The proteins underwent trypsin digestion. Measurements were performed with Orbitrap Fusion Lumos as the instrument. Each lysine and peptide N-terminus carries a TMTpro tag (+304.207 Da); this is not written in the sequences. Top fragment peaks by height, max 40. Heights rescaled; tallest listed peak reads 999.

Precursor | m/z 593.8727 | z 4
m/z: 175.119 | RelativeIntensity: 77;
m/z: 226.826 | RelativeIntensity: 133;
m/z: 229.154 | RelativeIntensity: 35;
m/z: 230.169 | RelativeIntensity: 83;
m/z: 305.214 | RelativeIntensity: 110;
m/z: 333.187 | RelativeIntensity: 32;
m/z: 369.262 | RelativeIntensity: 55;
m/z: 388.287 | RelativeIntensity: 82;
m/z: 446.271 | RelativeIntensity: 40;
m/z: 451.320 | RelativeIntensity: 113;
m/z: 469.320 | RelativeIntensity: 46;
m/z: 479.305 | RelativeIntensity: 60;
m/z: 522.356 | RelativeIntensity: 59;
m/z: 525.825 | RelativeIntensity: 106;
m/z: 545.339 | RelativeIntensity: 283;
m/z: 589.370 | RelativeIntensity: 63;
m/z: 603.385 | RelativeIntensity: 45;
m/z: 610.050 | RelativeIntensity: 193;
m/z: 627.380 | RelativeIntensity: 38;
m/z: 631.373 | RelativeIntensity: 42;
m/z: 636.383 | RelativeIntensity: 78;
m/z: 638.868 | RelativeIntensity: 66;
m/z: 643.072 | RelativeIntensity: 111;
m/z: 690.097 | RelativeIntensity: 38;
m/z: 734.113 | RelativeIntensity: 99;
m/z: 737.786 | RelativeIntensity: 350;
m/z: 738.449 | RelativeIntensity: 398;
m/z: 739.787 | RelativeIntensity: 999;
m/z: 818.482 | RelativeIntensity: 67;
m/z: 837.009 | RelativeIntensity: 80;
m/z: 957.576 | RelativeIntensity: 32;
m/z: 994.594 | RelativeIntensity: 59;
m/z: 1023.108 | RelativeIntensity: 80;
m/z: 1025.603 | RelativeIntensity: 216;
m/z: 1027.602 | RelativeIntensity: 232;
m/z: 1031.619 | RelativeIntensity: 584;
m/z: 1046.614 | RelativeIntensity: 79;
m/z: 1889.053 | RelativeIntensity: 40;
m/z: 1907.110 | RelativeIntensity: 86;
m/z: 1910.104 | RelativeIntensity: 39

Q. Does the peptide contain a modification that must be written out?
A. No, there is none to report.

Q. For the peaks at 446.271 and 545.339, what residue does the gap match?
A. Observed 99.068, residue mass 99.068, matched to valine (V).

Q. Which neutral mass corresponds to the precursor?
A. Neutral mass = 4 × (m/z − 1.00728) = 2371.462 Da.

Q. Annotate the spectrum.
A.
  175.119 y1
  305.214 intact tag
  333.187 y3
  369.262 b1^2
  446.271 y4
  469.320 b3^2
  545.339 y5
  589.370 precursor-H2O^4
  603.385 y8^2
  610.050 b8^3
  643.072 b9^3
  818.482 y12^2

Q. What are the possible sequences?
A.
- KSLTEIKDVLASR (0.99)